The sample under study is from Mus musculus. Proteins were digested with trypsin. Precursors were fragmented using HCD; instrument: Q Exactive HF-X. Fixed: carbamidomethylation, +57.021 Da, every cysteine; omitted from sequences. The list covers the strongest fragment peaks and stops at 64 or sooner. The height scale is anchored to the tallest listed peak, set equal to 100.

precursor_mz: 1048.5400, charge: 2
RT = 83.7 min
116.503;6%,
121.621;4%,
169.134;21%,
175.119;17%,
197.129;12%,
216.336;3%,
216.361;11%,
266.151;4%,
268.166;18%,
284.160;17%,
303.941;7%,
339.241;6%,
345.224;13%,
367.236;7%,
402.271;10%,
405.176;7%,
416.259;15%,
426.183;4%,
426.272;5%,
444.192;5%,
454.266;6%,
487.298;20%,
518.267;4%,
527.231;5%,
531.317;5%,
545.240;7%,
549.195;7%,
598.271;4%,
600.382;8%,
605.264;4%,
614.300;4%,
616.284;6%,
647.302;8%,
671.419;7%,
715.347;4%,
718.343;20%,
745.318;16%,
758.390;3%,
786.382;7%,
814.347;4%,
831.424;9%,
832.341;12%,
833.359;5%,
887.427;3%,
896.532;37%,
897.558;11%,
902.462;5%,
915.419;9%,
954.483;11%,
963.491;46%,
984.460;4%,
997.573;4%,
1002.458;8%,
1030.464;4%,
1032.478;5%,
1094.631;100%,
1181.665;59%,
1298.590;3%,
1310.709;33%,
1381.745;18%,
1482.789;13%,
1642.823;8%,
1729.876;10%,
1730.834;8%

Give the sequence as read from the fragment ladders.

The precursor ion (m/z 1048.5400, charge 2+) has a neutral mass of 2095.065 Da.

y series, read from the C-terminus, beginning at water plus a proton (19.018):
y1 175.119: +156.101 = R
y3 345.224: +170.105 = maybe A + V, or G + L/I; order not shown
y4 416.259: +71.035 = A
y5 487.298: +71.039 = A
y6 600.382: +113.084 = L/I
y7 671.419: +71.037 = A
y9 896.532: +225.113 = maybe P + Q; order not shown
y10 997.573: +101.041 = T
y11 1094.631: +97.058 = P
y12 1181.665: +87.034 = S
y13 1310.709: +129.044 = E
y14 1381.745: +71.036 = A
y15 1482.789: +101.044 = T
y16 1642.823: +160.034 = C(+57.02)
Last y ion to MH+: 453.25 = a stretch that the mass alone does not identify

b ions in order from the N-terminus, measured from a proton (1.007):
b? 268.166: +267.159 = a stretch that the mass alone does not identify
b? 367.236: +99.070 = V
b? 454.266: +87.030 = S
b? 614.300: +160.034 = C(+57.02)
b? 715.347: +101.047 = T
b? 786.382: +71.035 = A
b? 915.419: +129.037 = E
b? 1002.458: +87.039 = S

So far the sequence reads [gap 267.159]VSCTAESPT[gap 225.113]ALAA[gap 170.105]R, with masses in place of the unread parts. Any L could be I.

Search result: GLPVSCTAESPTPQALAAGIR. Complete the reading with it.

- GLP: calculated 267.158, observed 267.159
- PQ: calculated 225.111, observed 225.113
- GI: calculated 170.106, observed 170.105
Whole peptide: calculated 2095.073 Da, measured 2095.065.

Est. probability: 0.99
Ion assignments:
169.134: int(PV-CO)
175.119: y1
197.129: int(PV)
266.151: int(PVS-H2O)
268.166: b3
284.160: int(PVS)
339.241: a4
345.224: y3
367.236: b4
416.259: y4
426.272: a5
444.192: int(PVSC)
454.266: b5
487.298: y5
545.240: int(PVSCT)
600.382: y6
614.300: b6
671.419: y7
715.347: b7
758.390: a8
786.382: b8
887.427: a9
896.532: y9
915.419: b9
954.483: y19-H2O++
963.491: y19++
997.573: y10
1002.458: b10
1094.631: y11
1181.665: y12
1310.709: y13
1381.745: y14
1482.789: y15
1642.823: y16